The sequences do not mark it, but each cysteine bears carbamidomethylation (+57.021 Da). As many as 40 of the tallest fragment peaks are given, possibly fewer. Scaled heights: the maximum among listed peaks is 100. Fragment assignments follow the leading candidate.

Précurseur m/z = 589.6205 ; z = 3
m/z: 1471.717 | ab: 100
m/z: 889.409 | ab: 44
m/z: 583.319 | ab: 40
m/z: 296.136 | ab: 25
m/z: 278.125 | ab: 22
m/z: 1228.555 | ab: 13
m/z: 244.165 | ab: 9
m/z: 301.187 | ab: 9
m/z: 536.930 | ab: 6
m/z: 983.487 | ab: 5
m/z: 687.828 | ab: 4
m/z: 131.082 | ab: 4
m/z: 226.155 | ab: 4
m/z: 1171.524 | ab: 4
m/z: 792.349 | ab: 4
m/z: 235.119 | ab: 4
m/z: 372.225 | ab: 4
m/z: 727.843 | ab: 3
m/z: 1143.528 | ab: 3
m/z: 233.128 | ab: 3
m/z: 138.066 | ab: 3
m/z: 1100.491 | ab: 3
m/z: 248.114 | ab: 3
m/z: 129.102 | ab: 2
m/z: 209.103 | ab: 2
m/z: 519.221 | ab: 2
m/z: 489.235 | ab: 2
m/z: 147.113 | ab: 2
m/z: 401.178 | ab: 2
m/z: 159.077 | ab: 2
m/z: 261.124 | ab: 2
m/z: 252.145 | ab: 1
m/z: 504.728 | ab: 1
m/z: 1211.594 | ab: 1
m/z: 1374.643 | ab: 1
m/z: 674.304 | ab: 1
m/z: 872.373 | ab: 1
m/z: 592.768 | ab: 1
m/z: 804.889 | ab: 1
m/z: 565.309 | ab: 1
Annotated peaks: 147.113 [y1] | 244.165 [y2] | 301.187 [y3] | 372.225 [y4] | 583.319 [y6] | 983.487 [y9] | 1211.594 [y11] | 1374.643 [y12] | 687.828 [y12²⁺] | 1471.717 [y13] | 804.889 [y14²⁺] | 536.930 [y14³⁺] | 159.077 [b2] | 296.136 [b3] | 592.768 [b10²⁺] | 129.102 [y1-H2O] | 226.155 [y2-H2O] | 727.843 [y13-NH3²⁺] | 278.125 [b3-H2O] | 131.082 [a2] | 209.103 [int AH] | 233.128 [int PY-CO] | 235.119 [int HP] | 261.124 [int PY] | 401.178 [int DRE] | 489.235 [int PYLD]
Best candidate: SAHPYLDREDPNAGPK (99%)
Modifications: none
Formula: C76H115N23O26
Precursor mass error: +0.7 ppm
Share of listed intensity explained: 75%
Protein: TauD/TfdA-like domain-containing protein (SMACR_12729, A0A8S8ZL79)
Protein positions: 242-257
Neutral mass: 1765.840 Da
Residues the ladder does not order: S1-A2, L6-D7, R8-D10, P11-N12

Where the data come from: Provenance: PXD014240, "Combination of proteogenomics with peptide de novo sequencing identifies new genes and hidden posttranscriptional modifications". The material is from Sordaria macrospora. The sample: strain: R19027 (wild type); genotype: wild type; genome: PRJNA391581; material: mycelium; time: 7 days; medium: BMM liquid medium; method: trypsin digestion, pH 8. The digesting enzyme was trypsin.